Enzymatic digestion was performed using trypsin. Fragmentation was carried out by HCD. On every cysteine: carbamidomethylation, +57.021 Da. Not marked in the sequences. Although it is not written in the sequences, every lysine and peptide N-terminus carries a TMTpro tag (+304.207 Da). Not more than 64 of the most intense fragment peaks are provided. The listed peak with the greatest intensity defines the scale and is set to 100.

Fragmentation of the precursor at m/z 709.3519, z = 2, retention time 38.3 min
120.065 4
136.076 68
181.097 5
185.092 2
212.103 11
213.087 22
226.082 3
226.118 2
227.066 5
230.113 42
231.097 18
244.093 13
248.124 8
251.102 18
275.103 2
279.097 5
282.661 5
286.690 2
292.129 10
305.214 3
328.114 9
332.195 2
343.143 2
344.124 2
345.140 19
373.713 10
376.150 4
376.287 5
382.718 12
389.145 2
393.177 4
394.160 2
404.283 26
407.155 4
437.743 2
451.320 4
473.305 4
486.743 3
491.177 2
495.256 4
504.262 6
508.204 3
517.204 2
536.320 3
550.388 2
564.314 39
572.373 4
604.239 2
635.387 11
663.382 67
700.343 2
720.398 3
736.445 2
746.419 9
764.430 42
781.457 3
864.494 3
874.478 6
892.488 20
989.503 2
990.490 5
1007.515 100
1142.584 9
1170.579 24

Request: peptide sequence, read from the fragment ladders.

At charge 2+, a precursor m/z of 709.3519 gives a neutral mass of 1416.689 Da.

Series: b; read from: N-terminus; start: a proton (1.007):
b1 404.283: +403.276 = V with the terminal +304.21
b2 564.314: +160.031 = C(+57.02)
b3 663.382: +99.068 = V
b4 764.430: +101.048 = T
b5 892.488: +128.058 = Q
b6 1007.515: +115.027 = D
b7 1170.579: +163.064 = Y
Beyond the last b ion, up to the whole peptide (MH+, less water): 229.11 = a gap (could be Q + T, in either order)

Partial sequence: VCVTQDY{229.11}.

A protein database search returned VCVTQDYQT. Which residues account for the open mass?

Gap 229.11 -> QT (229.106)
The peptide's calculated mass is 1416.688 Da.

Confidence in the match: confident
Annotated peaks: 120.065 (y1 +T), 248.124 (y2 +Q), 404.283 (b1 +V), 564.314 (b2 +C), 663.382 (b3 +V), 764.430 (b4 +T), 892.488 (b5 +Q), 1007.515 (b6 +D), 1170.579 (b7 +Y), 230.113 (y2-H2O), 231.097 (y2-NH3), 393.177 (y3-H2O), 394.160 (y3-NH3), 508.204 (y4-H2O), 746.419 (b4-H2O), 874.478 (b5-H2O), 989.503 (b6-H2O), 990.490 (b6-NH3), 376.287 (a1), 536.320 (a2), 635.387 (a3), 864.494 (a5), 1142.584 (a7), 700.343 (precursor-H2O++), 244.093 (internal-QD), 251.102 (internal-DY-CO), 279.097 (internal-DY), 292.129 (internal-YQ), 345.140 (internal-TQD), 407.155 (internal-QDY), 136.076 (imm Y), 305.214 (intact tag)